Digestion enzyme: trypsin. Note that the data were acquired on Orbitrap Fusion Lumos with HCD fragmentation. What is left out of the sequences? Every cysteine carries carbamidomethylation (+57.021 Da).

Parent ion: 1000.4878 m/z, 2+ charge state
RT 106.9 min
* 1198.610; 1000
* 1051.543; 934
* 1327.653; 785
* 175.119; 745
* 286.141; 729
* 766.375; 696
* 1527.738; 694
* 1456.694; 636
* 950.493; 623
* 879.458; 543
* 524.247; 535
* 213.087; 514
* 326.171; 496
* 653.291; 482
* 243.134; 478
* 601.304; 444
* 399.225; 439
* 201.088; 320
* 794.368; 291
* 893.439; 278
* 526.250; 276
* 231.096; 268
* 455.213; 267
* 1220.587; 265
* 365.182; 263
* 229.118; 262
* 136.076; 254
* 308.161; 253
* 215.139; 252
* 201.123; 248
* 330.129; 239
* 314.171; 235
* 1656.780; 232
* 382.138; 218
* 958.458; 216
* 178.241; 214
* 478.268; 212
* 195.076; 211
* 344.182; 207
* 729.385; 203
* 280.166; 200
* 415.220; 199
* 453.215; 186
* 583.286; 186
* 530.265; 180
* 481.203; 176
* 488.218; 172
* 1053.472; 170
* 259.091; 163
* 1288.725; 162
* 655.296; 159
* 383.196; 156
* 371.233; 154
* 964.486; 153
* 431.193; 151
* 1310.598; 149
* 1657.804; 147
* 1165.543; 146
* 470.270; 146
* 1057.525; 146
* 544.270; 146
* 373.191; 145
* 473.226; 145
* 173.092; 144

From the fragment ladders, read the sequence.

The precursor, m/z 1000.4878 with charge state 2+, has neutral mass 1998.961 Da.

y series, read from the C-terminus, beginning at water plus a proton (19.018):
y1 175.119: +156.101 = R
y3 453.215: +278.096 = possibly D + Y, or F + M
y4 524.247: +71.032 = A
y5 653.291: +129.044 = E
y6 766.375: +113.084 = L/I
y7 879.458: +113.083 = L/I
y8 950.493: +71.035 = A
y9 1051.543: +101.050 = T
y10 1198.610: +147.067 = F
y11 1327.653: +129.043 = E
y12 1456.694: +129.041 = E
y13 1527.738: +71.044 = A
y14 1656.780: +129.042 = E
Gap between the last y ion and the whole peptide (MH+): 343.19 = unidentified residues

Take a proton (1.007) as the start and read the b series from the N-terminus:
b2 231.096: +230.089 = possibly E + T
b3 344.182: +113.086 = L/I
b4 473.226: +129.044 = E

Partial sequence: [gap 230.089]LEAEEFTALLEA[gap 278.096]R. I and L are not distinguished.

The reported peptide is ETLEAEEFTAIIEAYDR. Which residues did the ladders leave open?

230.089 = ET (calculated 230.090)
278.096 = YD (calculated 278.090)
Peptide mass: 1998.942 Da (calculated).

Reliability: 0.90
Fragment annotation:
136.08: immonium Y
173.09: int. TA
175.12: y1
201.09: int. EA
213.09: b2-H2O
215.14: int. TL
231.10: b2
243.13: int. LE
259.09: int. EE
314.17: int. LEA
326.17: b3-H2O
330.13: int. EAE
344.18: b3
415.22: int. TLEA
453.22: y3
455.21: b4-H2O
473.23: b4
524.25: y4
526.25: b5-H2O
653.29: y5
655.30: b6-H2O
766.38: y6
879.46: y7
950.49: y8
1051.54: y9
1198.61: y10
1327.65: y11
1456.69: y12
1527.74: y13
1656.78: y14
Probably co-isolated: DHEVLEAVAEAAAGENLLLGNAEQENYK, charge 3, m/z 999.82; its peaks: b3 382.14, b4 481.20, b7 794.37, b8 893.44, y10 1165.54